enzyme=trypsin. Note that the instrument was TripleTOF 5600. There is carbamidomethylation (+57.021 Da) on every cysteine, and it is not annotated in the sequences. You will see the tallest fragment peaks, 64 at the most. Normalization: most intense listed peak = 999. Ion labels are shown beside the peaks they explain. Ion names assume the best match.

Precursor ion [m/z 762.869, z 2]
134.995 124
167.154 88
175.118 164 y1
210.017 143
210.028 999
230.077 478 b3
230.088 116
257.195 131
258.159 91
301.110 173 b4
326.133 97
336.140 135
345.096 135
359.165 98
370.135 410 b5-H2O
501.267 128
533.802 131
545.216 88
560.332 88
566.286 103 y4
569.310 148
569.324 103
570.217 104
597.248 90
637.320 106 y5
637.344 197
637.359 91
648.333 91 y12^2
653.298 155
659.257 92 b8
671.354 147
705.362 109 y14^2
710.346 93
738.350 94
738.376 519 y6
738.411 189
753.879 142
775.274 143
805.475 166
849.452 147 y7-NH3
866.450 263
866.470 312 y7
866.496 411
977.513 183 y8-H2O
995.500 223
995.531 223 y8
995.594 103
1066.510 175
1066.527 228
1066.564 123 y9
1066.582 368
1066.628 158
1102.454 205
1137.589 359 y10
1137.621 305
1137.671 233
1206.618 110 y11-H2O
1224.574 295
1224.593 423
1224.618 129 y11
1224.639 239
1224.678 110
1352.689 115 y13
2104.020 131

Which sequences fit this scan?
DGGASAAEKTAYVER (confidence 0.99)

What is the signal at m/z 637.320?
mz=637.320; ion=y5; description=the last 5 residues (AYVER), charge 1+

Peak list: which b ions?
b3, b4 and b8.

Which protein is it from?
Small ribosomal subunit protein uS5 (rpsE, A0A423V2L3), residues 23 to 37.